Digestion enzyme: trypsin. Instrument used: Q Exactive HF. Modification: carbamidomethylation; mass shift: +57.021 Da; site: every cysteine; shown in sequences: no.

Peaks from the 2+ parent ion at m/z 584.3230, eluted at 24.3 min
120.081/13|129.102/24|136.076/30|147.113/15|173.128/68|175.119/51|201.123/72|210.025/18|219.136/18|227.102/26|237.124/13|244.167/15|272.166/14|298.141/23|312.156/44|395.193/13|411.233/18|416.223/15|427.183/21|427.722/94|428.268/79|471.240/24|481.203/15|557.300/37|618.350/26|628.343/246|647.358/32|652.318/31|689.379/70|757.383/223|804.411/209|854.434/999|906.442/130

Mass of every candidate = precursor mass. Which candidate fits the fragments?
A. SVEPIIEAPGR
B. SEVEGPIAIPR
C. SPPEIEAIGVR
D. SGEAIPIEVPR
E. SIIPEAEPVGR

Select E (SIIPEAEPVGR).

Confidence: 99%
Labelled peaks: a2 at 173.128; y1 at 175.119; b2 at 201.123; internal PE at 227.102; internal PEA at 298.141; y4-NH3 at 411.233; internal PEAE at 427.183; y8²⁺ at 427.722; y4 at 428.268; y5 at 557.300; y6 at 628.343; y7 at 757.383; y8 at 854.434